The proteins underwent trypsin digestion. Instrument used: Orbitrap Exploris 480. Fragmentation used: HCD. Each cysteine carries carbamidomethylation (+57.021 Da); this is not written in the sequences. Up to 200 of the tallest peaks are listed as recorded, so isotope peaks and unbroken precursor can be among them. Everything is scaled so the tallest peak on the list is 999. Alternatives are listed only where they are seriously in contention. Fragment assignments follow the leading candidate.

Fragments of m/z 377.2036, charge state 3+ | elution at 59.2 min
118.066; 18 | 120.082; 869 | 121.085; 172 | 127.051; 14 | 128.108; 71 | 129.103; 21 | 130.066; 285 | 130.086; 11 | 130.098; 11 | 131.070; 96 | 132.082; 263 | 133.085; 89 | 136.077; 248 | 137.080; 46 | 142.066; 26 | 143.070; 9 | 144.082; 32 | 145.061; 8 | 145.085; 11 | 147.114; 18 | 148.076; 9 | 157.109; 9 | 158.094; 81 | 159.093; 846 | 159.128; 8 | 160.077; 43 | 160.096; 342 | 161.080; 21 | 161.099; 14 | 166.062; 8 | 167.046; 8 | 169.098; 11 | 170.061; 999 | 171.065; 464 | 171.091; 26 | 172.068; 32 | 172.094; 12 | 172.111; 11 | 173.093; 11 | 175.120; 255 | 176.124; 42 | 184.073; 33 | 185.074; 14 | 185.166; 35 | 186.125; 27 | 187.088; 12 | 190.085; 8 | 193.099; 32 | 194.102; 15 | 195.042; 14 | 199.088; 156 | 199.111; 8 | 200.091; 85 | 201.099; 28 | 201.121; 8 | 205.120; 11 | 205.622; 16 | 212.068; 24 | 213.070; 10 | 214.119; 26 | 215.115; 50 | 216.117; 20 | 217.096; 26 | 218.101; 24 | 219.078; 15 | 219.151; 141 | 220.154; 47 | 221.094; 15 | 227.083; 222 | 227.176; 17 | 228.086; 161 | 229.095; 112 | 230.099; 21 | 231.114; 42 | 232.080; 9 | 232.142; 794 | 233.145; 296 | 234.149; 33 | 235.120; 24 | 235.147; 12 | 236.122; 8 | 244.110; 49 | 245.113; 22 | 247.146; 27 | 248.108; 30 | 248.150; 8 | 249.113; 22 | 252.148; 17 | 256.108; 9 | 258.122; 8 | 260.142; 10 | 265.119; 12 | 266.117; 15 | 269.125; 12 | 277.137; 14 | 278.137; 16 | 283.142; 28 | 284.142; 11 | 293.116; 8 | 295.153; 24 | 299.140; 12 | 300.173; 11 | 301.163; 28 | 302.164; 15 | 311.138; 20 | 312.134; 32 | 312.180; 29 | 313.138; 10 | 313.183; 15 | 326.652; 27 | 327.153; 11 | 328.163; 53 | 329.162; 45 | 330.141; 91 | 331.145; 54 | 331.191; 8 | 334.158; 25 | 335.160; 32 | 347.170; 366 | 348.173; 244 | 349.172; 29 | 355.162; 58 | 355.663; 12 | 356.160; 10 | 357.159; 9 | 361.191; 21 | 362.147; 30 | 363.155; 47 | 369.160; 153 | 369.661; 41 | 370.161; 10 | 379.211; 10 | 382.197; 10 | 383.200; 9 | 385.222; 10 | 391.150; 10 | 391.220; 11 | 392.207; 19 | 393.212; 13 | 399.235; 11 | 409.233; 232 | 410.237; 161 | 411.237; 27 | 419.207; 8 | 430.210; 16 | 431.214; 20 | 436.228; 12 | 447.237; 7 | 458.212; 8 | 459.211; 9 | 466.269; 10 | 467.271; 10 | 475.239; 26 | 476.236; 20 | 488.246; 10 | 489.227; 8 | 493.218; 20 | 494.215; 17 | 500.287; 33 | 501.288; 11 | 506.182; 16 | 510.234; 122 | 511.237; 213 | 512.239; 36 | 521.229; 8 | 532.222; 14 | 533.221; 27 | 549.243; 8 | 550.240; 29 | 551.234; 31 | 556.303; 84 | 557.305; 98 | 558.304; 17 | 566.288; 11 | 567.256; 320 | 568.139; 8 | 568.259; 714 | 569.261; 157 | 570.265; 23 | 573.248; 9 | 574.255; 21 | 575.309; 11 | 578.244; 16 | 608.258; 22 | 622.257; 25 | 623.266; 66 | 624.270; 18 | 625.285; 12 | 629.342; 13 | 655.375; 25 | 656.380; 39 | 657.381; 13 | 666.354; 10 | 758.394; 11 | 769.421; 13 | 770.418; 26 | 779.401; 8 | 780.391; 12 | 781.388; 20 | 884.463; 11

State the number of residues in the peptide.
The peptide is 9 residues long.

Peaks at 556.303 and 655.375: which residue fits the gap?
Taking the difference yields 99.072, in agreement with valine (V), residue mass 99.068.

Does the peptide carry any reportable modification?
No reportable modification.

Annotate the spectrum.
120.08  immonium F
175.12  y1
409.23  y3
121.09  immonium F iso1
219.15  a2
556.30  y4
158.09  y1-NH3
220.15  a2 iso1
176.12  y1 iso1
312.18  y2
247.15  b2
655.38  y5
295.15  y2-NH3
361.19  b3
392.21  y3-NH3
769.42  y6
205.12  y3(2+)
391.22  y3-H2O
157.11  y1-H2O
248.15  b2 iso1
458.21  b4-NH3

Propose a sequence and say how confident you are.
FVNNVFPHR [0.99]

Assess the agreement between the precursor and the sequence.
The theoretical value, m/z 377.2016, yields a relative error of +5.4 ppm.

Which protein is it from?
Inorganic pyrophosphatase (A0A8R2AGM7), residues 125 to 133 (other genes whose proteins hold it: 1).

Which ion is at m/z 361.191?
The m/z 361.191 peak is b3, meaning the first 3 residues (FVN), charge 1+.